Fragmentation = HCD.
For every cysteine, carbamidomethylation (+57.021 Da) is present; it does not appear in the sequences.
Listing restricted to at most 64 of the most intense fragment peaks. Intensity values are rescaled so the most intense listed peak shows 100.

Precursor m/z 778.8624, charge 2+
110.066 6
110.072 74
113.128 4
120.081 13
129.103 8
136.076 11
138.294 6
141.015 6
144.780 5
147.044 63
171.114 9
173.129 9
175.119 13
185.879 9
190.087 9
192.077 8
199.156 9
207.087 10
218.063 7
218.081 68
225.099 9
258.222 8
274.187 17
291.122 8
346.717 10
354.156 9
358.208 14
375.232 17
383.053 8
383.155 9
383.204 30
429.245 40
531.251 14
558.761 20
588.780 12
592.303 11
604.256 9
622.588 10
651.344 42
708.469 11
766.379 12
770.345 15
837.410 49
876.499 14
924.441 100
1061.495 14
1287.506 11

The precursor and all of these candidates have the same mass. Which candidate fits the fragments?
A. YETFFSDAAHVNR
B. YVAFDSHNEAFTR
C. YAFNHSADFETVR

It is C, YAFNHSADFETVR.

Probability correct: 99%
Labelled peaks:
ion	m/z
y1	175.119
y2	274.187
y3	375.232
y5	651.344
y6	766.379
y7	837.410
y8	924.441
y9	1061.495
y9 2+	531.251
y3-NH3	358.208
p-NH3 2+	770.345
internal HS-H2O	207.087
internal HS	225.099
imm. H	110.072
imm. F	120.081
imm. Y	136.076